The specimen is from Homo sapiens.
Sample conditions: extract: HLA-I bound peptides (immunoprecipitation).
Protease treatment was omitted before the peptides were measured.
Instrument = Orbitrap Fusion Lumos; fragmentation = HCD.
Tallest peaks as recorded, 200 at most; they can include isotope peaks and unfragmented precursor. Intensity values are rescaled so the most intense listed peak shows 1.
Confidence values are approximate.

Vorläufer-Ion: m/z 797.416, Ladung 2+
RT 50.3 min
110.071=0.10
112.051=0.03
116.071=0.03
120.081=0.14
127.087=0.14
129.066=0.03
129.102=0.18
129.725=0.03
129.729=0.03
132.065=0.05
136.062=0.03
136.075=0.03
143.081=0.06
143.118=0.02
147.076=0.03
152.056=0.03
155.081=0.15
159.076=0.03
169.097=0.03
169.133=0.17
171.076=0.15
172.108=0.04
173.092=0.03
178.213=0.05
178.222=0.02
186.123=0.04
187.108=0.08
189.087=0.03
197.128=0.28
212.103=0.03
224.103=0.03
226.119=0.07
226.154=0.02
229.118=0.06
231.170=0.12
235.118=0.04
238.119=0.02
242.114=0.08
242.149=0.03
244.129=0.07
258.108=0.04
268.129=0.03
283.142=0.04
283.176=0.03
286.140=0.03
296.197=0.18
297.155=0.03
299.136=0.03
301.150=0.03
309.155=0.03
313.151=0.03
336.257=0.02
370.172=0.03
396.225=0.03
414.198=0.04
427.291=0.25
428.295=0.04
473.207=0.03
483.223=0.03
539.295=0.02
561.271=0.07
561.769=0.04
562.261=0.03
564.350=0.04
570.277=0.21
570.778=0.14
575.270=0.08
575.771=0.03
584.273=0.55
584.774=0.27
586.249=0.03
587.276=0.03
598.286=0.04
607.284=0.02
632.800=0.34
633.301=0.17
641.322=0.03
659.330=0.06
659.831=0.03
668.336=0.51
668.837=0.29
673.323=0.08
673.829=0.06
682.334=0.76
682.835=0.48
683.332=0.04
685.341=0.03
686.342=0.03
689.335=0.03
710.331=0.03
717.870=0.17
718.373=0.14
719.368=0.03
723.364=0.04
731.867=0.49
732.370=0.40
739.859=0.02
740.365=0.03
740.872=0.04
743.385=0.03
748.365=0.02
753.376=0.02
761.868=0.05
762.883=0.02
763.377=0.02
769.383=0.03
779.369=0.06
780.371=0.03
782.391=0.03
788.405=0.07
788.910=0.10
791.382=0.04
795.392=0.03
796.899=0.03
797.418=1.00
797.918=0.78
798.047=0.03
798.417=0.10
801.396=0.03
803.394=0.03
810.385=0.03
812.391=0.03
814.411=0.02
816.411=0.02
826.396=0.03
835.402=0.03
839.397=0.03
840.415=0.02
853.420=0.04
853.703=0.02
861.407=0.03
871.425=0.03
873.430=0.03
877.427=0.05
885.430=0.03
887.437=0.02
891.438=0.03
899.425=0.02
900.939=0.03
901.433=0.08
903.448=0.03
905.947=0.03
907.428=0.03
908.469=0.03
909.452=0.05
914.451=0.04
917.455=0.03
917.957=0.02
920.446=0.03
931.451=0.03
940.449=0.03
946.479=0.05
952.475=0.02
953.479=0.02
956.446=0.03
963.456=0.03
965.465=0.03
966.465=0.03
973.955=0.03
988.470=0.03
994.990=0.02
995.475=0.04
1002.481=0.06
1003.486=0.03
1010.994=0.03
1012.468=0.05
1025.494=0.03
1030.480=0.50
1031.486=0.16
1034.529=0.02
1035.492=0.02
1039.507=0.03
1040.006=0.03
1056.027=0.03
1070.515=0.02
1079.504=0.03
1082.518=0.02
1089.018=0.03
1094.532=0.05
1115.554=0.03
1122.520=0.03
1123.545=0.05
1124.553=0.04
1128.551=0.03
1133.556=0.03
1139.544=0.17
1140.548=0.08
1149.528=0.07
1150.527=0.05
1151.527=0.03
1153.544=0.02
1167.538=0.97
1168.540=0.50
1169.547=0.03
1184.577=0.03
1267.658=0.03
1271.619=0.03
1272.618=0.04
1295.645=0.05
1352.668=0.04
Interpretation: EEATRVSQEHPVVL
Est. probability: 0.99
PTMs: none; Bond coverage: 8 of 13; From protein: Carbamoyl-phosphate synthase [ammonia], mitochondrial (CPS1, P31327)
What each peak is: 797.418: prec²⁺, 1167.538: b10, 797.918: prec²⁺ iso1, 682.334: b12²⁺, 584.273: b10²⁺, 668.336: b6-H2O, 1168.540: b10 iso1, 1030.480: b9, 731.867: b13²⁺, 682.835: b12²⁺ iso1, 732.370: b13²⁺ iso1, 632.800: b11²⁺, 197.128: int(PV), 584.774: b10²⁺ iso1, 427.291: y4, 296.197: int(PVV), 633.301: b11²⁺ iso1, 1139.544: a10, 169.133: int(PV-CO), 1031.486: b9 iso1, 155.081: int(AT-H2O), 231.170: y2, 110.071: Imm-H, 798.417: prec²⁺ iso2, 788.910: prec-H2O²⁺ iso1, 901.433: b8, 575.270: b10-H2O²⁺, 1140.548: a10 iso1, 673.323: b12-H2O²⁺, 187.108: int(VS), 1149.528: b10-H2O, 788.405: prec-H2O²⁺, 1002.481: a9, 673.829: b12-H2O²⁺ iso1, 1150.527: b10-H2O iso1, 1012.468: b9-H2O, 235.118: int(HP), 258.108: int(QE), 428.295: y4 iso1, 564.350: y5, 683.332: b12²⁺ iso2, 1003.486: a9 iso1, 575.771: b10-H2O²⁺ iso1, 686.342: b6, 587.276: b5, 169.097: int(VS-H2O), 173.092: int(AT), 1169.547: b10 iso2, 1151.527: b10-H2O iso2